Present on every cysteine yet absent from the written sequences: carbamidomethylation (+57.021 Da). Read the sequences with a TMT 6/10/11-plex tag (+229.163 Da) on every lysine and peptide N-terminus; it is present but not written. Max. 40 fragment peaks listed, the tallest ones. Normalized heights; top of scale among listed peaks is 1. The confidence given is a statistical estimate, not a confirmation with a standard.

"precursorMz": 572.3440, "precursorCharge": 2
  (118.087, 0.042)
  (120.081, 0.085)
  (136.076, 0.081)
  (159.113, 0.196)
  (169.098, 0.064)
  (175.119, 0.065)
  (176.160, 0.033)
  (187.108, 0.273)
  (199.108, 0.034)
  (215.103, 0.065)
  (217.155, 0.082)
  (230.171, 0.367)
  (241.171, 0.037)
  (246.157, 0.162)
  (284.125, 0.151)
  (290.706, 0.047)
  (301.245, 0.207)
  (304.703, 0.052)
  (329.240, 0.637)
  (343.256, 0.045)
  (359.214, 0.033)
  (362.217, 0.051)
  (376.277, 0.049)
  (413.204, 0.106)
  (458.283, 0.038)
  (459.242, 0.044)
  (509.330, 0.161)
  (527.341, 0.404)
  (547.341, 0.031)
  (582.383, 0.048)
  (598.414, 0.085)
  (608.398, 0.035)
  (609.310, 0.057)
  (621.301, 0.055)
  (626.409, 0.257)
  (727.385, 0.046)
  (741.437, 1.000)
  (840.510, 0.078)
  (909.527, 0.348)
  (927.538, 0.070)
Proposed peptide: VPTVDVSVV, probability 0.99
Chemical formula: C49[13C]4H91N10[15N]O16 | Theoretical neutral mass: 1142.6750 Da | Intensity explained: 79% | Neutral mass: 1142.673 Da | Order taken from the database: P2-T3
Fragment ions: 118.09 (y1) | 159.11 (int(VS-CO)) | 169.10 (int(VS-H2O)) | 187.11 (int(VS)) | 199.11 (int(PT)) | 215.10 (int(VD)) | 217.16 (y2) | 230.17 (whole tag) | 301.25 (a1) | 329.24 (b1) | 413.20 (int(PTVD)) | 509.33 (b3-H2O) | 527.34 (b3) | 598.41 (a4) | 608.40 (b4-H2O) | 626.41 (b4) | 741.44 (b5) | 840.51 (b6) | 909.53 (b7-H2O) | 927.54 (b7)

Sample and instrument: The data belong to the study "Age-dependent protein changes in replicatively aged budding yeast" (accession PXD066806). The sample originates from Saccharomyces cerevisiae. Conditions of this sample: strain: BY4743 (diploid); material: isolated nuclei. Digestion enzyme: trypsin. Acquisition was done on Q Exactive.